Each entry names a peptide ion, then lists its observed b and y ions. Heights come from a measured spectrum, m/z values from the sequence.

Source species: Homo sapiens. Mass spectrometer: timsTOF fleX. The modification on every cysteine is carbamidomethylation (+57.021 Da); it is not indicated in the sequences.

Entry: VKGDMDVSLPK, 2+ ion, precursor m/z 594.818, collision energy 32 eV
646.286   25.6 (b6)
745.355   100.0 (b7)
945.471   27.9 (b9)
961.466   83.7 (y9)
1089.561   25.6 (y10)

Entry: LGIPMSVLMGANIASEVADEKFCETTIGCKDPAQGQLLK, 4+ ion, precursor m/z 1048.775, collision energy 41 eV
811.475   6.2 (b8)
815.435   17.1 (y15++)
854.509   10.9 (y8)
942.515   39.5 (b9)
959.972   16.2 (y17++)
969.536   20.5 (y9)
999.537   12.4 (b10)
1033.506   25.2 (y18++)
1064.045   19.5 (b21++)
1070.574   5.7 (b11)
1097.553   10.5 (y19++)
1137.579   13.3 (b22++)
1184.617   17.1 (b12)
1217.594   26.2 (b23++)
1219.588   10.0 (y21++)
1297.701   17.6 (b13)
1304.641   100.0 (y23++)

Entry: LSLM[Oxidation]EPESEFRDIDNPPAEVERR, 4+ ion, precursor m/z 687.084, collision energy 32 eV
668.316   100.0 (b11++)
687.338   12.9 (b6)
816.381   75.3 (b7)
857.437   57.7 (y14++)
896.907   70.6 (b15++)
945.433   12.9 (b16++)
1032.455   28.2 (b9)
1078.522   48.2 (y18++)

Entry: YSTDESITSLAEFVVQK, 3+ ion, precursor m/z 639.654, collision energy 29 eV
820.456   65.9 (y7)
933.540   100.0 (y8)
984.416   52.3 (b9)
1020.572   27.3 (y9)
1097.500   86.4 (b10)
1121.620   27.3 (y10)

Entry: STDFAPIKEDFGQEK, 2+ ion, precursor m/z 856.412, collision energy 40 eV
732.356   58.2 (b7)
852.373   25.6 (y7)
860.451   95.4 (b8)
980.468   25.6 (y8)
989.494   100.0 (b9)
1190.605   88.4 (y10)

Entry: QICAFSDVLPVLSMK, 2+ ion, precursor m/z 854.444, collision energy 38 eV
674.391   100.0 (y6)
787.475   13.4 (y7)
822.345   59.8 (b7)
886.543   47.6 (y8)
921.413   32.9 (b8)
1001.570   75.6 (y9)
1034.498   32.9 (b9)
1088.602   74.4 (y10)
1235.670   14.6 (y11)
1306.708   46.3 (y12)

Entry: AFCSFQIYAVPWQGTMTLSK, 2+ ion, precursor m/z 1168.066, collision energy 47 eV
854.387   31.5 (b7)
1017.450   68.5 (b8)
1088.487   79.4 (b9)
1148.577   47.9 (y10)
1187.555   38.4 (b10)
1247.645   100.0 (y11)

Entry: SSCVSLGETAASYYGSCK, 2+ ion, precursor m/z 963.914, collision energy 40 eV
521.202   53.0 (b5)
634.286   69.7 (b6)
691.308   100.0 (b7)
820.351   84.9 (b8)
864.356   87.9 (y7)
921.398   72.7 (b9)
935.393   74.2 (y8)
992.435   68.2 (b10)
1006.430   50.0 (y9)
1063.472   15.1 (b11)
1107.478   36.4 (y10)
1293.542   33.3 (y12)

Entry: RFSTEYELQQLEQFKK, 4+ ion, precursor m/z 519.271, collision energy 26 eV
727.388   20.7 (y11++)
784.362   100.0 (b6)
842.433   62.1 (y13++)
913.405   81.1 (b7)
920.520   17.2 (y7)
1026.489   41.4 (b8)
1048.579   75.9 (y8)

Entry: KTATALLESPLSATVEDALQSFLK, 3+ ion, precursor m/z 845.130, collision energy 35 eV
915.515   44.1 (b9)
917.975   55.9 (y17++)
921.504   86.4 (y8)
1020.547   100.0 (b20++)
1050.547   42.4 (y9)

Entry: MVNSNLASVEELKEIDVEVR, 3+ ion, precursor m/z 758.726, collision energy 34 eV
730.355   4.3 (b7)
772.885   17.2 (b14++)
808.430   10.1 (y14++)
817.387   4.4 (b8)
859.452   8.9 (y7)
864.973   13.9 (y15++)
921.994   11.6 (y16++)
965.510   25.1 (y17++)
987.547   21.7 (y8)
1022.531   100.0 (y18++)
1072.066   12.2 (y19++)
1100.631   8.3 (y9)
1229.674   2.7 (y10)

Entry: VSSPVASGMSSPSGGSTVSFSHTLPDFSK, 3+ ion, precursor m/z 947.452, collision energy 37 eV
816.392   40.7 (b9)
903.424   37.0 (b10)
925.950   100.0 (y18++)
969.466   92.6 (y19++)
990.456   20.4 (b11)
1012.982   90.7 (y20++)
1031.516   94.4 (y9)
1078.502   66.7 (y21++)
1107.013   75.9 (y22++)
1186.047   70.4 (y24++)

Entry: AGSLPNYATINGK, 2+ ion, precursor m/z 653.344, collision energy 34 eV
875.426   47.7 (b9)
880.452   19.5 (y8)
977.505   100.0 (y9)
988.510   57.8 (b10)
1177.621   24.2 (y11)